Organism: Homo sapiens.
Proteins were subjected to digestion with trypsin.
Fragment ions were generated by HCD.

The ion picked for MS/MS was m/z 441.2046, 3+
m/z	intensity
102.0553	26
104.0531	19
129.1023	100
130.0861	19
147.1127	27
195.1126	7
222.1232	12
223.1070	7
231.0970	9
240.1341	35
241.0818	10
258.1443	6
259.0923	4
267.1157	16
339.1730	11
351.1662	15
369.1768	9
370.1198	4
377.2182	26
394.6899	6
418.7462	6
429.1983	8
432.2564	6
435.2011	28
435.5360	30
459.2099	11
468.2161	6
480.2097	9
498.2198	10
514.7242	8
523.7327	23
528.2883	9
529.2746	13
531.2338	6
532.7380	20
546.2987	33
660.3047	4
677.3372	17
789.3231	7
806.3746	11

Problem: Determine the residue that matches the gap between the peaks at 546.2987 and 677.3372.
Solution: Subtraction gives 131.0385, which matches the residue mass of methionine (M) (131.0405).

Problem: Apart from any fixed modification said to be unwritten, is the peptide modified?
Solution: No, none.

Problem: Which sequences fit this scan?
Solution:
- EKEEEMNREK [almost certain]

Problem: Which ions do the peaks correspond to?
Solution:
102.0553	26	a1
104.0531	19	Imm-M
129.1023	100	y1-18
130.0861	19	y1-17
147.1127	27	y1
195.1126	7	n/a
222.1232	12	n/a
223.1070	7	n/a
231.0970	9	int EE-28
240.1341	35	b2-18
241.0818	10	int EE-18
258.1443	6	b2
259.0923	4	int EE
267.1157	16	n/a
339.1730	11	y5(2+)
351.1662	15	n/a
369.1768	9	b3-18
370.1198	4	n/a
377.2182	26	n/a
394.6899	6	y6-18(2+)
418.7462	6	n/a
429.1983	8	n/a
432.2564	6	y3
435.2011	28	prec-18(3+)
435.5360	30	prec-18(3+) isotope
459.2099	11	y7-18(2+)
468.2161	6	y7(2+)
480.2097	9	n/a
498.2198	10	b4-18
514.7242	8	b8-18(2+)
523.7327	23	b8(2+)
528.2883	9	y4-18
529.2746	13	y4-17
531.2338	6	int EMNR
532.7380	20	y8(2+)
546.2987	33	y4
660.3047	4	n/a
677.3372	17	y5
789.3231	7	n/a
806.3746	11	y6

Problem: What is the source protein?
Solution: WD repeat-containing protein 70 (WDR70, Q9NW82), residues 62 to 71.

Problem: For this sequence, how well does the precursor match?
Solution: Computed m/z 441.2066, giving -4.5 ppm error.

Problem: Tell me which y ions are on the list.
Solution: y1, y3, y4, y5, y6, y7 and y8.

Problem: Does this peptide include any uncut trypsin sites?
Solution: Total missed: 2 (after K2 and R8).